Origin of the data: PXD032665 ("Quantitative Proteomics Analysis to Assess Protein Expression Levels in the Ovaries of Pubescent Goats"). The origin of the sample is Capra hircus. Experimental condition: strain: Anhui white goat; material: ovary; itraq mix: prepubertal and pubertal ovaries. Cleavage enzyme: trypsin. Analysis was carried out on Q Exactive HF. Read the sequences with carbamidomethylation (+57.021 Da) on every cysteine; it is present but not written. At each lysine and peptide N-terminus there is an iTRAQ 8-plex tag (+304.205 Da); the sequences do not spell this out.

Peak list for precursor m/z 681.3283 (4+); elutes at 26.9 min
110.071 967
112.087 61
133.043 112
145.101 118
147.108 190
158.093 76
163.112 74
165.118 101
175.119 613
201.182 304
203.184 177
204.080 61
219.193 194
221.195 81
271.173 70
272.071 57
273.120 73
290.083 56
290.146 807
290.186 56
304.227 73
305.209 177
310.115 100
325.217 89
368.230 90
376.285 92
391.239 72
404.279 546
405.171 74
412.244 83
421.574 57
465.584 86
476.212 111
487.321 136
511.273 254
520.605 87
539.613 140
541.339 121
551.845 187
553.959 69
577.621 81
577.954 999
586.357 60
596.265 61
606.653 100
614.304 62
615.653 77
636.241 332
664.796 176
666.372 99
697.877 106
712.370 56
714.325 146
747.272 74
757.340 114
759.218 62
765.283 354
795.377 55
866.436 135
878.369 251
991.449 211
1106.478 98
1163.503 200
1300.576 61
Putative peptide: VHKECCHGDLLECADDR, probability 99%
Calculated monoisotopic mass: 2721.2883 Da; Share of listed intensity explained: 68%; Backbone bonds with an ion: 16 of 16; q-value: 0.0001; Measured neutral mass: 2721.284 Da; Stretches of unproven order: none
Explained peaks: 110.07 is Imm-H; 112.09 is Imm-R-NH3; 133.04 is Imm-C(cam); 158.09 is y1-NH3; 175.12 is y1; 271.17 is b2^2; 273.12 is y2-NH3; 290.15 is y2; 310.12 is y5-NH3^2; 325.22 is b3^3; 368.23 is b4^3; 376.29 is a1; 404.28 is b1; 405.17 is y3; 421.57 is b5^3; 476.21 is y4; 487.32 is b3^2; 520.61 is b7^3; 539.61 is b8^3; 541.34 is b2; 551.85 is b4^2; 577.95 is b9^3; 615.65 is b10^3; 636.24 is y5; 747.27 is y6-H2O; 765.28 is y6; 866.44 is b9^2; 878.37 is y7; 991.45 is y8; 1106.48 is y9; 1163.50 is y10; 1300.58 is y11